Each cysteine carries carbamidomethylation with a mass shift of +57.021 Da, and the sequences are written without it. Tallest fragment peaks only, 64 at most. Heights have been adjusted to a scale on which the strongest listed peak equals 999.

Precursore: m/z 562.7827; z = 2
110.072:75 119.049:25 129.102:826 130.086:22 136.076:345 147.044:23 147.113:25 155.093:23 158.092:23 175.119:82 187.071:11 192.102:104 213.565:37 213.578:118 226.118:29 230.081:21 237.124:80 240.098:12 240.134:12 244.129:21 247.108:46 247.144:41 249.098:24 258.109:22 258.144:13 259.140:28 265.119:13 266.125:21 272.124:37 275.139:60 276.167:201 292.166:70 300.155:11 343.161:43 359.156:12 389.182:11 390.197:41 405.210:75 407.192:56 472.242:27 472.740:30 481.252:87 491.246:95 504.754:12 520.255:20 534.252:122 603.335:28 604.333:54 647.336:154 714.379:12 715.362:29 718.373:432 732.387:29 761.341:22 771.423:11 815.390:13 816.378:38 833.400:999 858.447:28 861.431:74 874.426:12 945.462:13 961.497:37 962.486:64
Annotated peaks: 175.119 [y1 +R] | 276.167 [y2 +T] | 405.210 [y3 +E] | 534.252 [y4 +E] | 647.336 [y5 +L] | 718.373 [y6 +A] | 833.400 [y7 +D] | 961.497 [y8 +K] | 481.252 [y8 2+] | 292.166 [b2 +YK] | 407.192 [b3 +D] | 158.092 [y1-NH3] | 259.140 [y2-NH3] | 815.390 [y7-H2O] | 816.378 [y7-NH3] | 472.242 [y8-H2O 2+] | 472.740 [y8-NH3 2+] | 275.139 [b2-NH3] | 389.182 [b3-H2O] | 187.071 [internal-DA] | 244.129 [internal-KD] | 300.155 [internal-DAL] | 136.076 [imm(Y)]
Proposed peptide: YKDALEETR
P(correct): 0.99
Mods: none
Formula: C48H77N13O18
Monoisotopic mass: 1123.5510 Da
Precursor mass error: -0.1 ppm
Cleavages seen: 8 of 8
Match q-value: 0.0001
Protein: Dedicator of cytokinesis protein 10 (DOCK10, Q96BY6)
Position in protein: 1042-1050
Precursor neutral mass: 1123.551 Da
Residues whose order the peaks leave open: none

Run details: Recorded for this sample: material: SDS-PAGE gel band of immunoprecipitate; treatment: immunoprecipitation with monoclonal antibody; extract: antibody pull-down, in-gel digest. The protease used was trypsin. How were the ions fragmented? By HCD.